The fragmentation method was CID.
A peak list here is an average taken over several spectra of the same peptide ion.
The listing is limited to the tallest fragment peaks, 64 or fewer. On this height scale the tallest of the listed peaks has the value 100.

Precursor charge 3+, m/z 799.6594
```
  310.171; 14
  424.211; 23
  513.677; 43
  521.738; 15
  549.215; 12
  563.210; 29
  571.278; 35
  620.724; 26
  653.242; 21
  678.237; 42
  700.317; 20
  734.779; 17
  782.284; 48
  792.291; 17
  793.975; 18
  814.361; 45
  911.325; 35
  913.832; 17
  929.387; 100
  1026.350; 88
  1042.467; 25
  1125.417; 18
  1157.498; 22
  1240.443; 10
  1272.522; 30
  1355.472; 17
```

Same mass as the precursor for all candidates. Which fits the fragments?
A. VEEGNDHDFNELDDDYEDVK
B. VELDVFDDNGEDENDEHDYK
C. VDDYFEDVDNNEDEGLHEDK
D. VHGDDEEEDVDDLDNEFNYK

Option D: VHGDDEEEDVDDLDNEFNYK. Matches among the b and y ions: 1 for A, 1 for B, 0 for C and 24 for D.

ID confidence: 99%
Assignments: y2+ (310.171), y3+ (424.211), b9++ (513.677), y8++ (521.738), b10++ (563.210), y4+ (571.278), b11++ (620.724), b6+ (653.242), b12++ (678.237), y5+ (700.317), b13++ (734.779), b7+ (782.284), b14++ (792.291), precursor-NH3+++ (793.975), y6+ (814.361), b8+ (911.325), b16++ (913.832), y7+ (929.387), b9+ (1026.350), y8+ (1042.467), b10+ (1125.417), y9+ (1157.498), b11+ (1240.443), y10+ (1272.522), b12+ (1355.472)